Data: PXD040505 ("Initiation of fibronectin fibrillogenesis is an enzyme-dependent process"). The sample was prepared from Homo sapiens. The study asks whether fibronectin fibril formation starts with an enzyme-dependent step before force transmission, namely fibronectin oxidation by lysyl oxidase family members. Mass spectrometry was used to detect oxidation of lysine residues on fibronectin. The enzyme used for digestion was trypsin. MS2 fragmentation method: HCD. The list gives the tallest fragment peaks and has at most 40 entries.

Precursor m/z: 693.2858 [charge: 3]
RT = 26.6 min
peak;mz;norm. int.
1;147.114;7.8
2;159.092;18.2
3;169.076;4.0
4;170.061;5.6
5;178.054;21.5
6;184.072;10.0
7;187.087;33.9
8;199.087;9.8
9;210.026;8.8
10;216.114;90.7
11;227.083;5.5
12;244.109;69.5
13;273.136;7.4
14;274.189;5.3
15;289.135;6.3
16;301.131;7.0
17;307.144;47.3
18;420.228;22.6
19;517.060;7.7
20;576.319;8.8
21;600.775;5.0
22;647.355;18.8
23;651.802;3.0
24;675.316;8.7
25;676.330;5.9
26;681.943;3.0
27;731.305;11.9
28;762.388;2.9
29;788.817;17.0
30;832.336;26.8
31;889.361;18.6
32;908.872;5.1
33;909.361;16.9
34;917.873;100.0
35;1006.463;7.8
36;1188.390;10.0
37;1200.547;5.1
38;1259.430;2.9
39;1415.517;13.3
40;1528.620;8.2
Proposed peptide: GWGNSDC[+57.0215]TH[+57.0215]DEDAGVIC[+57.0215]K (confidence 0.85)
Modified residues: carbamidomethylation on C7, carbamidomethylation on H9 and carbamidomethylation on C17; Chemical formula: C83H124N26O33S2; Theoretical neutral mass: 2076.8266 Da; Intensity explained: 76%; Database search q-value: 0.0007; Species: Homo sapiens; Observed mass: 2076.836 Da
Fragment ions: y1 (147.114), y2 (307.144), y3 (420.228), y5 (576.319), y6 (647.355), y7 (762.388), y9 (1006.463), y10 (1200.547), y10++ (600.775), y12++ (731.305), y13++ (788.817), y14++ (832.336), y15++ (889.361), y16++ (917.873), b2 (244.109), b3 (301.131), y2-H2O (289.135), y16-H2O++ (908.872), y16-NH3++ (909.361), a2 (216.114), a3 (273.136), imm W (159.092)